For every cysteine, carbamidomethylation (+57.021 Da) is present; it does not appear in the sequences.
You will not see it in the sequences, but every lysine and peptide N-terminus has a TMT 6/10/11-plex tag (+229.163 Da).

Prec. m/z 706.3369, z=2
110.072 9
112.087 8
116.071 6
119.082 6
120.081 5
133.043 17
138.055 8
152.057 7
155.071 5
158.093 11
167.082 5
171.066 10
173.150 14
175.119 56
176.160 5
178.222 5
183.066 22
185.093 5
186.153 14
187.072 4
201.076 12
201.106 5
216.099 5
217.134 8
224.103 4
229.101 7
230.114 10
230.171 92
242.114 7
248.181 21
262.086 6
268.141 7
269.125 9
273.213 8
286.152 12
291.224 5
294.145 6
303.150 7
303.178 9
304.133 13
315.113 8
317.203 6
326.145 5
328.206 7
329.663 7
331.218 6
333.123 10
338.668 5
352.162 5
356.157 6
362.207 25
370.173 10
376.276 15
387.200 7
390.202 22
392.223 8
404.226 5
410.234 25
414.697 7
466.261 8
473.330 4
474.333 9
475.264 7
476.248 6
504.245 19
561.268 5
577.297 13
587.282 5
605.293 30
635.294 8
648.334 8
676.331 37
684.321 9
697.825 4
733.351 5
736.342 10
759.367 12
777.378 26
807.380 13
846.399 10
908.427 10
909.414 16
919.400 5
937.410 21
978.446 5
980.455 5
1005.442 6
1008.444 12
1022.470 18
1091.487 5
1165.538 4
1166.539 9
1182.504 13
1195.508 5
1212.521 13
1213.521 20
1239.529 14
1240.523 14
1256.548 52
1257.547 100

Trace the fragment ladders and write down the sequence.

From precursor m/z 706.3369 and charge 2+, the neutral mass comes to 1410.659 Da.

The y ions, taken from the C-terminus, build up from water plus a proton (19.018):
y1 175.119: +156.101 = R
y2 303.178: +128.059 = Q
y3 404.226: +101.048 = T
y4 475.264: +71.038 = A
y5 635.294: +160.030 = C(+57.02)
y6 736.342: +101.048 = T
y7 807.380: +71.038 = A
y8 908.427: +101.047 = T
y9 1022.470: +114.043 = N
From the end of the y ladder to the whole peptide (MH+): 389.20 = C(+57.02) with the terminal +229.16

We read the b series from the N-terminus, starting from a proton (1.007):
b1 390.202: +389.195 = C(+57.02) with the terminal +229.16
b2 504.245: +114.043 = N
b3 605.293: +101.048 = T
b4 676.331: +71.038 = A
b5 777.378: +101.047 = T
b6 937.410: +160.032 = C(+57.02)
b7 1008.444: +71.034 = A
From the final b ion to the whole peptide (MH+ minus water): 385.21 = a gap, not read here

The sequence assigned to this spectrum is CNTATCATQR, and its computed mass is 1410.655 Da.

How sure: very high
Ions assigned:
y1: 175.12
y2: 303.18
y3: 404.23
y4: 475.26
y5: 635.29
y6: 736.34
y7: 807.38
y8: 908.43
y9: 1022.47
b1: 390.20
b2: 504.25
b3: 605.29
b4: 676.33
b5: 777.38
b6: 937.41
b7: 1008.44
y1-NH3: 158.09
y2-NH3: 286.15
y3-NH3: 387.20
y9-NH3: 1005.44
b3-H2O: 587.28
b5-H2O: 759.37
b6-H2O: 919.40
b8-H2O: 1091.49
a1: 362.21
a2: 476.25
a3: 577.30
a4: 648.33
a6: 909.41
a7: 980.46
p-NH3++: 697.83
internal ATC-H2O: 315.11
internal ATC: 333.12
imm. R-NH3: 112.09
imm. C(cam): 133.04
tag ion: 230.17